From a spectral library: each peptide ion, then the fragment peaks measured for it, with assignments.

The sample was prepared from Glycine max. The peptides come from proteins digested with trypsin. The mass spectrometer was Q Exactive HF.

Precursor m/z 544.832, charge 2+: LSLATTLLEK
(84.045,0.03) [immonium E-H2O],
(84.081,0.12) [immonium K-NH3],
(86.097,1.00) [immonium L/I],
(91.055,0.02),
(101.071,0.02),
(102.055,0.03) [immonium E],
(104.053,0.02),
(110.072,0.19),
(116.071,0.03),
(120.081,0.46),
(125.107,0.02),
(129.066,0.02),
(129.102,0.06) [y1-H2O],
(130.086,0.03) [y1-NH3],
(133.043,0.02),
(136.076,0.20),
(142.098,0.06),
(143.118,0.03),
(147.076,0.02),
(147.113,0.06) [y1],
(152.082,0.01),
(155.082,0.01),
(155.118,0.03),
(157.134,0.03) [internal-LA-CO],
(159.091,0.02),
(165.054,0.06),
(173.129,0.19) [a2],
(175.119,0.05),
(182.081,0.07),
(183.113,0.03) [b2-H2O],
(185.093,0.02),
(185.128,0.03) [internal-LA],
(185.165,0.01),
(197.103,0.03),
(199.180,0.05) [internal-LL-CO],
(201.123,0.17) [b2],
(215.140,0.02) [internal-TL],
(217.135,0.02),
(221.130,0.02),
(225.098,0.13),
(226.119,0.02),
(227.175,0.04) [internal-LL],
(245.130,0.02),
(256.129,0.02),
(258.144,0.02) [y2-H2O],
(272.163,0.01) [internal-SLA],
(276.156,0.03) [y2],
(296.197,0.05) [b3-H2O],
(298.177,0.02) [internal-TTL-H2O],
(316.187,0.02) [internal-TTL],
(369.214,0.02),
(387.225,0.02) [internal-LATT],
(389.240,0.04) [y3],
(469.218,0.05),
(482.297,0.02),
(500.305,0.01),
(502.322,0.03) [y4],
(603.374,0.03) [y5],
(704.418,0.08) [y6],
(763.372,0.02),
(775.456,0.10) [y7],
(862.442,0.02),
(888.542,0.05) [y8],
(975.570,0.05) [y9]
Conf.: almost certain

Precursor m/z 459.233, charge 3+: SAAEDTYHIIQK
(101.071,0.13) [immonium Q],
(102.055,0.13) [immonium E],
(110.072,0.25) [immonium H],
(115.087,0.08),
(120.081,0.09),
(129.102,0.28) [y1-H2O],
(130.086,0.16) [y1-NH3],
(131.081,1.00) [a2],
(136.076,0.14) [immonium Y],
(141.102,0.13),
(143.081,0.04),
(143.118,0.09),
(147.113,0.19) [y1],
(155.081,0.08),
(157.097,0.18),
(159.076,0.39) [b2],
(169.097,0.32),
(171.113,0.04),
(173.092,0.23),
(175.119,0.12),
(185.092,0.15),
(199.180,0.04),
(201.087,0.14),
(217.082,0.04),
(223.155,0.08),
(227.065,0.04),
(240.134,0.05),
(245.076,0.05),
(248.161,0.05),
(251.150,0.16),
(256.129,0.26),
(257.161,0.08) [y2-H2O],
(258.144,0.12) [y2-NH3],
(275.171,0.08) [y2],
(300.137,0.05),
(316.113,0.05) [internal-AED],
(341.217,0.04),
(346.222,0.08),
(364.234,0.15) [internal-HII],
(379.199,0.04),
(386.214,0.27),
(388.255,0.08) [y3],
(402.182,0.04),
(414.736,0.05),
(477.318,0.15),
(501.341,0.06) [y4],
(509.270,0.05) [y8++],
(517.203,0.09) [internal-DTYH],
(547.291,0.29),
(549.287,0.06),
(558.261,0.05),
(573.792,0.04) [y9++],
(609.310,0.04) [y10++],
(630.284,0.08),
(638.398,0.09) [y5],
(649.328,0.05),
(660.373,0.05),
(673.287,0.06),
(717.282,0.06),
(731.416,0.06),
(748.396,0.04),
(819.432,0.05),
(830.362,0.05),
(1017.529,0.05) [y8]
Conf.: almost certain

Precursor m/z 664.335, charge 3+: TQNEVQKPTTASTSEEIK
(140.070,0.04),
(147.112,0.25) [y1],
(171.112,0.04) [internal-PT-CO],
(175.119,0.04),
(178.050,0.05),
(181.097,0.06) [internal-PT-H2O],
(185.091,0.05),
(189.086,0.04) [internal-ST],
(195.076,0.36),
(199.107,0.04) [internal-PT],
(202.118,0.12) [a2],
(211.107,0.04),
(212.102,0.14) [b2-H2O],
(213.086,0.12) [b2-NH3],
(216.097,0.17) [internal-NE-CO],
(226.081,0.17) [internal-NE-H2O],
(228.134,0.21) [internal-VQ],
(230.113,0.80) [b2],
(239.150,0.36),
(240.133,0.37),
(244.093,0.53) [internal-NE],
(253.129,0.04),
(257.161,0.12) [internal-QK],
(260.196,0.31) [y2],
(282.144,0.06),
(292.128,0.06),
(326.141,0.04) [b3-H2O],
(343.160,0.40) [internal-NEV],
(344.158,0.22) [b3],
(345.214,0.05),
(346.124,0.04) [internal-SEE],
(355.124,0.06),
(360.186,0.04),
(371.231,0.05) [y3-H2O],
(389.240,0.05) [y3],
(453.210,0.04),
(454.194,0.05),
(471.221,0.06) [internal-QNEV],
(473.200,0.16) [b4],
(487.890,0.04),
(518.283,0.06) [y4],
(554.260,0.04) [b5-H2O],
(572.269,0.06) [b5],
(582.292,0.06) [y11++],
(583.306,0.05),
(605.314,0.22) [y5],
(646.339,0.15) [y12++],
(700.334,0.04) [b6],
(701.866,0.12) [y13-NH3++],
(706.359,0.12) [y6],
(760.407,0.10),
(793.393,0.42) [y7],
(842.498,0.11),
(864.432,0.29) [y8],
(873.441,0.06),
(881.442,0.13) [y16++],
(881.946,0.16) [y16++ 13C],
(904.389,0.06),
(937.464,0.06),
(965.481,0.23) [y9],
(1066.533,0.16) [y10],
(1145.566,0.14) [y11-H2O],
(1163.579,1.00) [y11],
(1291.666,0.12) [y12]
Conf.: almost certain

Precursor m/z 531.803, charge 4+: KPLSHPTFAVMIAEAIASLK
(147.112,0.34) [y1],
(149.044,0.07),
(155.081,0.07),
(157.133,0.27) [internal-IA-CO],
(159.076,0.04) [internal-AS],
(167.055,0.09),
(173.092,0.36) [internal-AE-CO],
(173.128,0.15),
(183.077,0.04) [internal-AE-H2O],
(185.128,0.31) [internal-IA],
(201.087,0.57) [internal-AE],
(217.136,0.08) [internal-MI-CO],
(221.084,0.09),
(225.042,0.19),
(225.096,0.05) [internal-SH],
(227.020,0.04),
(239.094,0.54),
(245.131,0.04) [internal-MI],
(254.149,0.20) [internal-IAS-H2O],
(256.165,0.05) [internal-AIA],
(260.195,0.31) [y2],
(268.167,0.04),
(272.124,0.27) [internal-AEA],
(272.160,0.16) [internal-IAS],
(295.102,0.07),
(296.161,0.15) [internal-IAE-H2O],
(299.060,0.26),
(314.171,0.09) [internal-IAE],
(325.186,0.22),
(328.165,0.05) [internal-PTF-H2O],
(339.239,0.05) [b3],
(343.198,0.09) [internal-AIAS],
(346.177,0.05) [internal-PTF],
(347.228,0.62) [y3],
(367.196,0.05),
(385.207,0.16) [internal-IAEA],
(400.256,0.05) [y4-H2O],
(418.265,1.00) [y4],
(454.230,0.19),
(490.273,0.16) [b9++],
(490.775,0.20),
(516.282,0.06) [internal-PTFAV],
(539.804,0.17) [b10++],
(563.329,0.46) [b5],
(602.385,0.96) [y6],
(605.328,0.06) [b11++],
(713.414,0.07) [y7-H2O],
(731.427,0.59) [y7],
(784.453,0.06) [y8-H2O],
(802.463,0.67) [y8],
(851.433,0.07),
(950.520,0.08),
(976.541,0.06),
(979.532,0.33) [b9],
(1078.601,0.46) [b10],
(1209.648,0.27) [b11],
(1210.634,0.18)
Conf.: almost certain

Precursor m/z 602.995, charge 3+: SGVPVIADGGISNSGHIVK
(129.102,0.18) [y1-H2O],
(130.086,0.11) [y1-NH3],
(136.076,0.24),
(143.117,0.10),
(145.061,0.11) [b2],
(147.113,0.21) [y1],
(157.133,0.09),
(159.091,0.10),
(169.133,1.00),
(171.112,0.06),
(173.129,0.54),
(175.119,0.12),
(185.128,0.11),
(185.164,0.10),
(197.128,0.94),
(199.108,0.11),
(201.123,0.16),
(213.160,0.07),
(215.138,0.07),
(230.077,0.06) [internal-DGG],
(244.129,0.14) [b3],
(246.180,0.13) [y2],
(255.148,0.09),
(272.174,0.13),
(301.115,0.08) [internal-ADGG],
(310.212,0.27) [internal-PVI],
(329.191,0.07),
(359.265,0.08) [y3],
(369.188,0.06),
(381.250,0.10) [internal-PVIA],
(386.213,0.32),
(414.197,0.08),
(421.228,0.07) [y8++],
(483.198,0.10),
(493.246,0.09),
(496.270,0.13),
(497.230,0.05),
(499.299,0.28),
(553.352,0.14) [y5],
(568.283,0.07),
(592.310,0.07) [y12++],
(596.284,0.11),
(607.325,0.06),
(610.322,0.19),
(614.325,0.20),
(640.378,0.17) [y6],
(684.359,0.06) [y14++],
(684.870,0.07),
(754.422,0.15) [y7],
(761.393,0.17),
(824.427,0.08) [y8-NH3],
(841.452,0.51) [y8],
(875.435,0.26),
(896.387,0.06),
(904.478,0.09),
(958.490,0.07),
(986.477,0.06),
(1003.491,0.15),
(1011.545,0.07) [y10],
(1068.580,0.20) [y11],
(1069.569,0.11),
(1183.608,0.20) [y12],
(1254.646,0.20) [b14],
(1367.723,0.14) [y14]
Conf.: almost certain